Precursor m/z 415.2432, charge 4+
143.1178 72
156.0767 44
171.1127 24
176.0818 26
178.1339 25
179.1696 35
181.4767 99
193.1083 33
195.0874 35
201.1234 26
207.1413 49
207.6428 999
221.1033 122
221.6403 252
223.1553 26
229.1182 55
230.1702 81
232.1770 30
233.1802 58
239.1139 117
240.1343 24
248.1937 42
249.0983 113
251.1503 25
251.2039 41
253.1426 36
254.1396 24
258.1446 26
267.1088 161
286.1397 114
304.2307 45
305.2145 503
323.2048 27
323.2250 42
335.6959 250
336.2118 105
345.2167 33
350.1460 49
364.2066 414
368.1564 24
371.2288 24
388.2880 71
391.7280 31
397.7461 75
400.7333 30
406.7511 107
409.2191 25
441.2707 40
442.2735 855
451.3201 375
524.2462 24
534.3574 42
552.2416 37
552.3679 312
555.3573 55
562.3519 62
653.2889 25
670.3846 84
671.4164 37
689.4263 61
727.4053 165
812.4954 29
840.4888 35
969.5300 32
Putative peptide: [TMTpro]-HLDGIEHTK[TMTpro], confident
PTMs: a TMTpro tag on the N-terminus and a TMTpro tag on K9
Elemental formula: C61[13C]14H122N16[15N]4O21
Protein match: PALM2-AKAP2 fusion protein (Pakap, O54931)
Interpreted peaks:
b1 442.2735
whole tag 305.2145
b4++ 364.2066
y1 451.3201
y2 552.3679
b1++ 221.6403
b3++ 335.6959
b4 727.4053
internal EH 267.1088
internal HT-H2O 221.1033
internal HT 239.1139
internal LDG 286.1397
internal EH-H2O 249.0983
y3-H2O++ 336.2118
b3 670.3846
internal GI-CO 143.1178
y3 689.4263
internal LD 229.1182
b2 555.3573
internal EHT-H2O 350.1460
y2-H2O 534.3574
y3-H2O 671.4164
b5 840.4888
y3++ 345.2167
b6 969.5300
y4-H2O++ 400.7333
a5 812.4954
internal LD-CO 201.1234
internal GI 171.1127
internal EHT 368.1564

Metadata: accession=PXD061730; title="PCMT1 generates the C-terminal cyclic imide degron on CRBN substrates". Species listed for the study: Homo sapiens and Mus musculus. Enzyme used for proteolysis: trypsin. The instrument was Orbitrap Eclipse, and the fragmentation method was HCD.